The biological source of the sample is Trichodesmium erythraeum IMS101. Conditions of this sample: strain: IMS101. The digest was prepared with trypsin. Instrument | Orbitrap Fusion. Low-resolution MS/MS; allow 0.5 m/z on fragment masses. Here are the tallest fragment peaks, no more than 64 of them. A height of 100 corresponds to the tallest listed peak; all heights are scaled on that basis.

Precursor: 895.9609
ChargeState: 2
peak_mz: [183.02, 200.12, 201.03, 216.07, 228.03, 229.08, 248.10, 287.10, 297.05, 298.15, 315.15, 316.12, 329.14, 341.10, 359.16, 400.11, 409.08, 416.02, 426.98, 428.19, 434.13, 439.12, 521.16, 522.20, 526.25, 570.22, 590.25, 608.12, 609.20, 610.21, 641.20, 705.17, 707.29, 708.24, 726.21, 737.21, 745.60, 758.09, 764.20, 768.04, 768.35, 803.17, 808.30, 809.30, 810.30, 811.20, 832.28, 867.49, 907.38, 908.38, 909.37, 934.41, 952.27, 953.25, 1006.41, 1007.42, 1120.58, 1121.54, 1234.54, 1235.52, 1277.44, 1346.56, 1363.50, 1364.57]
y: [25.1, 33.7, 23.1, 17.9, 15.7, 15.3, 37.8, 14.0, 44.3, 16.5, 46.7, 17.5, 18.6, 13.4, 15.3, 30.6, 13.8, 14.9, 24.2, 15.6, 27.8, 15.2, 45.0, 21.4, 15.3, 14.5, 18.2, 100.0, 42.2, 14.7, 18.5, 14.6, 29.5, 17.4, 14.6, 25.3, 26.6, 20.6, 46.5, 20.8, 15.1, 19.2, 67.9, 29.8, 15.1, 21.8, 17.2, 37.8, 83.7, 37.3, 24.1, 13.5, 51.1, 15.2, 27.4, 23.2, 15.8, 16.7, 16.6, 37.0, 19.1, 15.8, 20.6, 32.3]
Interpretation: VTNIENNVVTVSSGETK, 0.99
Monoisotopic mass: 1789.9058 Da; Share of listed intensity explained: 50%; Cleavages seen: 13 of 16; From protein: NADH:ubiquinone reductase (non-electrogenic) (Tery_2062, Q113M1); Species: Trichodesmium erythraeum; Observed mass: 1789.907 Da; Residues the ladder does not order: V1-T2, G14-E15, T16-K17
Fragment assignments: b2-H2O at 183.02; b2 at 201.03; y2 at 248.10; a3 at 287.10; b3-H2O at 297.05; b3 at 315.15; y3-H2O at 359.16; b4 at 428.19; y4 at 434.13; y5 at 521.16; y6-H2O at 590.25; y6 at 608.12; y6 13C at 609.20; y7 at 707.29; y7 13C at 708.24; b7-NH3 at 768.35; y8 at 808.30; y8 13C at 809.30; y9 at 907.38; y9 13C at 908.38; y10 at 1006.41; y11 at 1120.58; y12 at 1234.54; y13-NH3 at 1346.56; y13 at 1363.50